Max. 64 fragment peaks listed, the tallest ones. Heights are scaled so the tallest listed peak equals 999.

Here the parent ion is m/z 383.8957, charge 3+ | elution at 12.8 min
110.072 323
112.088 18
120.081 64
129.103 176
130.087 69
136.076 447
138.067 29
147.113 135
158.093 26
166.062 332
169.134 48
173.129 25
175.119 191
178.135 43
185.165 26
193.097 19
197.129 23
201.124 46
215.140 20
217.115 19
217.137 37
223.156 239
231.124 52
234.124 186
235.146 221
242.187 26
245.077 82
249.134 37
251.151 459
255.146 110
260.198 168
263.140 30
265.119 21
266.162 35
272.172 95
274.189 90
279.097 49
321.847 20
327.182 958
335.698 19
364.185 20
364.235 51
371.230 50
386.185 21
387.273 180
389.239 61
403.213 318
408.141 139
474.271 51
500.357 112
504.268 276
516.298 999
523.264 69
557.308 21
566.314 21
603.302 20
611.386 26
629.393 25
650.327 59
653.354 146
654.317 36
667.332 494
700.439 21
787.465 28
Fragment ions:
ion	m/z
y1 +R	175.119
y2 +V	274.189
y3 +L	387.273
y4 +L	500.357
y6 +AE	700.439
y7 +S	787.465
b2 +KH	266.162
b6	650.327
y1-NH3	158.093
y5-H2O	611.386
b2-NH3	249.134
b4-NH3 2+	217.115
immonium H	110.072
immonium R-NH3	112.088
Suggested sequence: KHPSAELLVR
Confidence: 90%
PTMs: none; Calculated mass: 1148.6666 Da; Explained intensity: 14%; Backbone bonds with an ion: 7 of 9; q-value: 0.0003; Taxon: Danio rerio; Precursor neutral mass: 1148.665 Da; Specificity: one end was not made by the enzyme; Stretches of unproven order: K1-H2, A5-E6

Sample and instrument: The sample material stems from Danio rerio. Sample conditions: material: gastrointestinal tract. Protein digestion was performed with trypsin. Precursors were fragmented using HCD; instrument: Q Exactive HF.